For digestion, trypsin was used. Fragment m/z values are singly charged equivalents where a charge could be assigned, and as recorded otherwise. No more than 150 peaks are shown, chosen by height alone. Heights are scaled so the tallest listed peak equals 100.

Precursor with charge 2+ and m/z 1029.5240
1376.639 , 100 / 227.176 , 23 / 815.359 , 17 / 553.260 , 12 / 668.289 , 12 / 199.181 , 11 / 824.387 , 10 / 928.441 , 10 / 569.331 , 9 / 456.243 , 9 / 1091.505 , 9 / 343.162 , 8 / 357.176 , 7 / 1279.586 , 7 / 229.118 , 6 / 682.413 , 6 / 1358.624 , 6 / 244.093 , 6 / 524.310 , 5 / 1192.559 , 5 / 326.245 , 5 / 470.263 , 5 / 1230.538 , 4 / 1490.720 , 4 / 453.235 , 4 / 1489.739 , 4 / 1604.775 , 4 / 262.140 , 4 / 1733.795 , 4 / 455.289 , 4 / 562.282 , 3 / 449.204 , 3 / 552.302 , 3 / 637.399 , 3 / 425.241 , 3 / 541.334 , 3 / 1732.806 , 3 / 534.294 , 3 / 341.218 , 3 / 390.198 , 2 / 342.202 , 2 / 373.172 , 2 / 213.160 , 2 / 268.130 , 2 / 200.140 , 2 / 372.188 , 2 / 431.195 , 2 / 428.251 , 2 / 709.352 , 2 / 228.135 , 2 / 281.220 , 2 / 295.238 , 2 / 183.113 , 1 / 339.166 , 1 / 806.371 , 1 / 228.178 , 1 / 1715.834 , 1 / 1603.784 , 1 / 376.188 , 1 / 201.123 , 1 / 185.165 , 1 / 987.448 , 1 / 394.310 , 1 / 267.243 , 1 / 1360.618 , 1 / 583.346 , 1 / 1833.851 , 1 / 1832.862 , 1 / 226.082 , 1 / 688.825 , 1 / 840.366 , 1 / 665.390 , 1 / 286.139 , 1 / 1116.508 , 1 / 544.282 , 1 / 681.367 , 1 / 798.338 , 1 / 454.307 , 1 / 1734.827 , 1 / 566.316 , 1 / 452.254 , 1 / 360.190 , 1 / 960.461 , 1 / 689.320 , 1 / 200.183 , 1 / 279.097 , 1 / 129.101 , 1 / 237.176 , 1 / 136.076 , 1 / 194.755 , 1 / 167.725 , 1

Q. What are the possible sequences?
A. ILVENLPSTYLFDYQDK 99%

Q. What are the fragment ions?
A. 262.140 -> y2, 390.198 -> y3, 553.260 -> y4, 668.289 -> y5, 815.359 -> y6, 928.441 -> y7, 1091.505 -> y8, 1192.559 -> y9, 1279.586 -> y10, 1376.639 -> y11, 688.825 -> y11 2+, 1732.806 -> y14, 227.176 -> b2, 326.245 -> b3, 455.289 -> b4, 569.331 -> b5, 682.413 -> b6, 129.101 -> y1-H2O, 372.188 -> y3-H2O, 373.172 -> y3-NH3, 798.338 -> y6-NH3, 1358.624 -> y11-H2O, 552.302 -> b5-NH3, 665.390 -> b6-NH3, 199.181 -> a2, 541.334 -> a5, 185.165 -> internal LV-CO, 200.140 -> internal NL-CO, 201.123 -> internal VE-CO, 213.160 -> internal LV, 226.082 -> internal EN-H2O, 228.135 -> internal NL, 229.118 -> internal VE, 244.093 -> internal EN, 268.130 -> internal PST-H2O, 279.097 -> internal DY, 286.139 -> internal PST, 339.166 -> internal ENL-H2O, 342.202 -> internal LVE, 343.162 -> internal VEN, 357.176 -> internal ENL, 376.188 -> internal LFD, 449.204 -> internal PSTY, 456.243 -> internal LVEN, 709.352 -> internal PSTYLF, 136.076 -> immonium Y, 200.183 -> a2 M+1, 228.178 -> b2 M+1, 1733.795 -> y14 M+1

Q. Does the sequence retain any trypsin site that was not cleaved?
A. Missed sites: 0.